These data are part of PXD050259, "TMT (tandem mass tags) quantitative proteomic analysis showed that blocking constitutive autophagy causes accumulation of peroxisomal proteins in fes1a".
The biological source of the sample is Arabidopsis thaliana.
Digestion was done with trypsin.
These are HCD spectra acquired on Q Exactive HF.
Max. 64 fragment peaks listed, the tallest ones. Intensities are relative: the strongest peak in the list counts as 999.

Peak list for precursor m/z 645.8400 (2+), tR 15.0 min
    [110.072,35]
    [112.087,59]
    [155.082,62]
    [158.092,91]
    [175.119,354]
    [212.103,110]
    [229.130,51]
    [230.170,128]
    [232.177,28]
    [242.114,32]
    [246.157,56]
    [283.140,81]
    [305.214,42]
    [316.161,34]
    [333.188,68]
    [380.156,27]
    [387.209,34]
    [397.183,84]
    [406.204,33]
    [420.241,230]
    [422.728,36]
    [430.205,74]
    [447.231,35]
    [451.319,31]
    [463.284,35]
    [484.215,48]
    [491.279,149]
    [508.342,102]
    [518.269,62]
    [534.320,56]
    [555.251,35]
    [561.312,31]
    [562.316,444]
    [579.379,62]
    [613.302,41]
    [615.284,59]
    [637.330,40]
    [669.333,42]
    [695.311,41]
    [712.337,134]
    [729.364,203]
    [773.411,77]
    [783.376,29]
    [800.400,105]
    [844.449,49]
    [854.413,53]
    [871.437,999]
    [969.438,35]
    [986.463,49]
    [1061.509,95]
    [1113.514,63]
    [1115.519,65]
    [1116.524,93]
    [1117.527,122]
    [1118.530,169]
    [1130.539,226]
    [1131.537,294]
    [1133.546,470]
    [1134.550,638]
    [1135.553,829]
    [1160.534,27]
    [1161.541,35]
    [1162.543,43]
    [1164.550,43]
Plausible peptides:
- (+304.21)-DAAPNANSAR (99%)
PTMs: a TMTpro tag on the N-terminus; Intensity explained: 49%; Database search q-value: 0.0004; Observed mass: 1289.665 Da; Residues the ladder does not order: P4-N5
Peak labels: imm. R-NH3 112.087 | y1-NH3 158.092 | y1 175.119 | internal PN 212.103 | y2-NH3 229.130 | y2 246.157 | internal APN 283.140 | whole tag 305.214 | y3-NH3 316.161 | y3 333.188 | internal PNAN 397.183 | b1 420.241 | y4-NH3 430.205 | y4 447.231 | a2 463.284 | internal PNANS 484.215 | b2 491.279 | y5 518.269 | a3 534.320 | internal PNANSA 555.251 | b3 562.316 | y6-NH3 615.284 | p-NH3^2+ 637.330 | y7-NH3 712.337 | y7 729.364 | b5 773.411 | y8-NH3 783.376 | y8 800.400 | b6 844.449 | y9-NH3 854.413 | y9 871.437